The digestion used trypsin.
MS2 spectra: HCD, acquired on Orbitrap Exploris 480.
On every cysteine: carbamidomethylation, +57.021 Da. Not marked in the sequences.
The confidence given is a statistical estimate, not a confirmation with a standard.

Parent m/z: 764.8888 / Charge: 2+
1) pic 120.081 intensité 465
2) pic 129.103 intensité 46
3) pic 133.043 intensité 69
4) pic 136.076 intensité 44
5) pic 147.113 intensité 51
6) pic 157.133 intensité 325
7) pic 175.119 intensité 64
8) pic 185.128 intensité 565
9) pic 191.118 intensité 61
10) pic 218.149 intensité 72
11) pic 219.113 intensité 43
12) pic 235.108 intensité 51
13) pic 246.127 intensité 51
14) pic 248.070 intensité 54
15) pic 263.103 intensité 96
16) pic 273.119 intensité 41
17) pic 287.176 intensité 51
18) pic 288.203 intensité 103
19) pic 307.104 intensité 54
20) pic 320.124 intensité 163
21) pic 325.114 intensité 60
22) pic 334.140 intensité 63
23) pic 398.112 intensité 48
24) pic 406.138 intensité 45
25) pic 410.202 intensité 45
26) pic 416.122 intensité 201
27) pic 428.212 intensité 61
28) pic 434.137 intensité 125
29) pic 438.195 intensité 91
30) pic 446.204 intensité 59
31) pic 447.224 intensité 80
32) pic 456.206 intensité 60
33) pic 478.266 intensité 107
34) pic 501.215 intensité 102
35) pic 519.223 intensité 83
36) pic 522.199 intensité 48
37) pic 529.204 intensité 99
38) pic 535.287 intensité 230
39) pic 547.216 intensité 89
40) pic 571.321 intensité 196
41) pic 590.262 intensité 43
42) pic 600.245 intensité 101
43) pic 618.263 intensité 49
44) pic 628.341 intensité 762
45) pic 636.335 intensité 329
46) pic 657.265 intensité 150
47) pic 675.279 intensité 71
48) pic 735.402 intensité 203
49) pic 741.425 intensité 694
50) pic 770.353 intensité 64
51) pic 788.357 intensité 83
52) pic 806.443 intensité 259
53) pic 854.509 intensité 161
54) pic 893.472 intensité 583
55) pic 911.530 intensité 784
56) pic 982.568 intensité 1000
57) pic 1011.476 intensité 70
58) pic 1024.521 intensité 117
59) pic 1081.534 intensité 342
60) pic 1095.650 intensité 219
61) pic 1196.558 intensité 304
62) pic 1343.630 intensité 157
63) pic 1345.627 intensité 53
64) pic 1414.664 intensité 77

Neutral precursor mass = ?
Multiplying (m/z − 1.00728) by 2 gives a neutral mass of 1527.763 Da.

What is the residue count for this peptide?
A total of 15 residues.

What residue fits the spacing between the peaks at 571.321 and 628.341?
A residue mass of 57.021, that of glycine (G), matches the observed gap of 57.020.

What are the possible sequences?
EGSCIAGILGPGEIR (prob. 99%)

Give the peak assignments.
m/z 982.57: y10
m/z 911.53: y9
m/z 628.34: y6
m/z 741.43: y7
m/z 1095.65: y11
m/z 416.12: b4-H2O
m/z 571.32: y5
m/z 854.51: y8
m/z 657.27: b7-H2O
m/z 434.14: b4
m/z 288.20: y2
m/z 600.25: b6-H2O
m/z 529.20: b5-H2O
m/z 547.22: b5
m/z 519.22: a5
m/z 788.36: b8
m/z 675.28: b7
m/z 133.04: imm(C(cam))
m/z 770.35: b8-H2O
m/z 175.12: y1
m/z 248.07: int(SC)
m/z 406.14: a4
Looks chimeric with: IAFDGMSAVTGPYAK, 2+, precursor 764.38. Ions: y1 147.11, b2 185.13, y2 218.15, b4 447.22, y4 478.27, y5 535.29, y6 636.34, y7 735.40, y8 806.44, y9 893.47, y11 1081.53, y12 1196.56, y13 1343.63, y14 1414.66